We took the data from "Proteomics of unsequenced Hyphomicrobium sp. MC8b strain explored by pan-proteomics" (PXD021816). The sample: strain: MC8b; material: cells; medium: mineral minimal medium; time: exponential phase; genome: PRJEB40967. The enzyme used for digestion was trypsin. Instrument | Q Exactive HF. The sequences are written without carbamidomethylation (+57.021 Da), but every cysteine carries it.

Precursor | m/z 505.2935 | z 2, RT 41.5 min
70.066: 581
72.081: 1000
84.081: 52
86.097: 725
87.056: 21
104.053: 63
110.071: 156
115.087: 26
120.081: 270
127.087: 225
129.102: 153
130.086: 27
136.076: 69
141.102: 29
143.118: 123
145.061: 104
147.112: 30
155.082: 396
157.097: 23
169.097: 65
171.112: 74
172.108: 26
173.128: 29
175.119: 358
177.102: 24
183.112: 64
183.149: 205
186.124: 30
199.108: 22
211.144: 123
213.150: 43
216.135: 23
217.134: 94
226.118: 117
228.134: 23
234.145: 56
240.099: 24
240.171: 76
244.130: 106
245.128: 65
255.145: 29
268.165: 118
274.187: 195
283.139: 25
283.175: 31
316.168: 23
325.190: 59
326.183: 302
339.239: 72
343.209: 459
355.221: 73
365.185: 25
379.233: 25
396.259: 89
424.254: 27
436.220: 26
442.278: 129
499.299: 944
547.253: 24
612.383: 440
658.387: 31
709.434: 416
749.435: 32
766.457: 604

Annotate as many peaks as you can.
y1 +R 175.119
y3 +PA 343.209
y4 +V 442.278
y5 +G 499.299
y6 +L 612.383
y7 +P 709.434
y7^2 355.221
y8 +G 766.457
b2 +SG 145.061
b3 +V 244.130
y3-NH3 326.183
y8-NH3 749.435
b3-H2O 226.118
b4-H2O 283.139
a3 216.135
internal-GP-CO 127.087
internal-GV-CO 129.102
internal-PA-CO 141.102
internal-LG-CO 143.118
internal-GP 155.082
internal-GV 157.097
internal-PA 169.097
internal-LG 171.112
internal-PL-CO 183.149
internal-PL 211.144
internal-GPL 268.165
immonium P 70.066
immonium V 72.081
immonium L/I 86.097

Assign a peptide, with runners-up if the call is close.
SGVGPLGVPAR (prob. 99%)